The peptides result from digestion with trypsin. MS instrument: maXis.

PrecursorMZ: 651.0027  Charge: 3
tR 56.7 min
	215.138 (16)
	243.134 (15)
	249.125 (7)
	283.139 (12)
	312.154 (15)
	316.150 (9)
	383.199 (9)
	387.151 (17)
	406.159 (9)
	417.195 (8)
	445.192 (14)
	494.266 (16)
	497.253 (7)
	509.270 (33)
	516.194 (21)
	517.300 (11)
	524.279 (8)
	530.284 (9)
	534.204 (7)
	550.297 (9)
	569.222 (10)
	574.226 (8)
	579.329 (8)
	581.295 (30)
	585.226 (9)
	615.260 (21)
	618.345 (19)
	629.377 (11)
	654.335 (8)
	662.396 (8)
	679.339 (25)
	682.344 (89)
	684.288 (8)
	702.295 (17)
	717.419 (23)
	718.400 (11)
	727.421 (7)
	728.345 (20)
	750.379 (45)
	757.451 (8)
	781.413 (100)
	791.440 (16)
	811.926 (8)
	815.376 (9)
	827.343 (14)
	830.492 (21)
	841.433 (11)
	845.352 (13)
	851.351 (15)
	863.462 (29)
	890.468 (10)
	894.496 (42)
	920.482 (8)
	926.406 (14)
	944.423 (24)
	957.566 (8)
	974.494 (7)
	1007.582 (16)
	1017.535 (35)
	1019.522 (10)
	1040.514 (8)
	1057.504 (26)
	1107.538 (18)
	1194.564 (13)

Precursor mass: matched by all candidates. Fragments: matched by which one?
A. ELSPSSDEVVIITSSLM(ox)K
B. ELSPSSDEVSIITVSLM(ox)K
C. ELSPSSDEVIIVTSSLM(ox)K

(C)
Matching the b and y ions to the spectrum gives 8 for A, 6 for B and 11 for C.

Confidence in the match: 99%
Identified fragments: 215.14 is a2; 243.13 is b2; 312.15 is b3-H2O; 387.15 is int. PSSD; 494.27 is y4; 516.19 is int. PSSDE; 517.30 is y5-CH4SO; 581.30 is y5; 615.26 is int. PSSDEV; 618.35 is y11++; 682.34 is y6; 717.42 is y7-CH4SO; 781.41 is y7; 827.34 is b8-H2O; 845.35 is b8; 894.50 is y8; 926.41 is b9-H2O; 944.42 is b9; 1007.58 is y9; 1057.50 is b10